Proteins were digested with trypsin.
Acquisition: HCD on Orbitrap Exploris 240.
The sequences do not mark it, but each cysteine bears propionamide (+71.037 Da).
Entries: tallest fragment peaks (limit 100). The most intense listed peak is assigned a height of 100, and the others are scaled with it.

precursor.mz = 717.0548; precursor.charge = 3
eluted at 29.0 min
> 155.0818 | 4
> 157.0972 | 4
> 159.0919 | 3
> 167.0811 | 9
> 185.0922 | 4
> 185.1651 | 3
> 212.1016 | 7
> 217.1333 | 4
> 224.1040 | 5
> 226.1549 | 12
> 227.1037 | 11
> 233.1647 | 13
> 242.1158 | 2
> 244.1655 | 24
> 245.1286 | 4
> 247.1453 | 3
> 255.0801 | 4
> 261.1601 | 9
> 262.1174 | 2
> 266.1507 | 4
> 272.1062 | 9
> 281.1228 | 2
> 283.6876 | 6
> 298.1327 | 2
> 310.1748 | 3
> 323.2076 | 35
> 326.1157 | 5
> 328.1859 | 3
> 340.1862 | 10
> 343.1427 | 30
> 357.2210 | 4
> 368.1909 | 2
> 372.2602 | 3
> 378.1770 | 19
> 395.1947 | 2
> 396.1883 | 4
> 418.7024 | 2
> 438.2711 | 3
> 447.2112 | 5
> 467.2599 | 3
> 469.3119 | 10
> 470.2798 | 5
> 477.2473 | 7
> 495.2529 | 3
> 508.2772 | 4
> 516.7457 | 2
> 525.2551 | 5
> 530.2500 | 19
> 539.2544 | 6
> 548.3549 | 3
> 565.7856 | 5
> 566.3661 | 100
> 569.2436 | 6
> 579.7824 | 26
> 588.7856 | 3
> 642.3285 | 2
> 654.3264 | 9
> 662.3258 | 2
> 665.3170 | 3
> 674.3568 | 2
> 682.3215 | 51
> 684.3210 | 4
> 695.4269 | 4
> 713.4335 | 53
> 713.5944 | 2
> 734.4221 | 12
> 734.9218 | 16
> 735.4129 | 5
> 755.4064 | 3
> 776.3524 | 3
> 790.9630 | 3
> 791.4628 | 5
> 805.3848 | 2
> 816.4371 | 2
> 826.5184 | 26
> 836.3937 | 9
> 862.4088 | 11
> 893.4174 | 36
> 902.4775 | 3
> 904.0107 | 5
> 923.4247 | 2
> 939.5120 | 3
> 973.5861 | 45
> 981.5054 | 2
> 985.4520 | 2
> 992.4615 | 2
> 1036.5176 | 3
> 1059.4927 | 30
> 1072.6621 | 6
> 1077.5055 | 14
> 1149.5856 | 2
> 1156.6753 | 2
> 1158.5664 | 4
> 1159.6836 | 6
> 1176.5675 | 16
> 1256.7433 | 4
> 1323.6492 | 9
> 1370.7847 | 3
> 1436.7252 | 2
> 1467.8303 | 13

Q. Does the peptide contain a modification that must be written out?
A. The answer is no.

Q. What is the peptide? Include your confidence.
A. CPAPELPGGPSVFIFPPKPK
How sure: 95%
Competing matches: PCAPELPGGPSVFIFPPKPK 5%
The order of two neighbouring residues is in doubt.

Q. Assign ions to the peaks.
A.
| m/z | ion |
|---|---|
| 155.08 | internal PG |
| 157.10 | internal PS-28 |
| 167.08 | internal PS-18 |
| 185.09 | internal PS |
| 212.10 | internal PGG |
| 217.13 | internal FP-28 |
| 224.10 | internal GPS-18 |
| 226.15 | y2-18 |
| 227.10 | internal PE |
| 233.16 | internal FI-28 |
| 242.12 | internal GPS |
| 244.17 | y2 |
| 245.13 | internal FP |
| 247.15 | internal VF |
| 261.16 | internal FI |
| 266.15 | internal PAP |
| 272.11 | b2 |
| 283.69 | y5(2+) |
| 323.21 | internal PPK |
| 340.19 | internal PEL |
| 343.14 | b3 |
| 357.22 | y6(2+) |
| 372.26 | y3 |
| 395.19 | internal PAPE |
| 396.19 | internal PGGPS |
| 469.31 | y4 |
| 495.25 | internal PGGPSV |
| 508.28 | internal PAPEL |
| 566.37 | y5 |
| 569.24 | b5 |
| 654.33 | a6 |
| 682.32 | b6 |
| 713.43 | y6 |
| 734.42 | y14(2+) |
| 734.92 | y14(2+) 13C |
| 790.96 | y15(2+) |
| 791.46 | y15(2+) 13C |
| 826.52 | y7 |
| 836.39 | b8 |
| 893.42 | b9 |
| 904.01 | y17(2+) |
| 973.59 | y8 |
| 1059.49 | b11-18 |
| 1072.66 | y9 |
| 1077.51 | b11 |
| 1158.57 | b12-18 |
| 1159.68 | y10 |
| 1176.57 | b12 |
| 1256.74 | y11 |
| 1323.65 | b13 |
| 1370.78 | y13 |
| 1436.73 | b14 |
| 1467.83 | y14 |

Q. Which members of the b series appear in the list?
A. b2, b3, b5, b6, b8, b9, b11, b12, b13 and b14.

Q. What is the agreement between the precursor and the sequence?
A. Referenced to the computed m/z of 717.0553, the error is -0.7 ppm.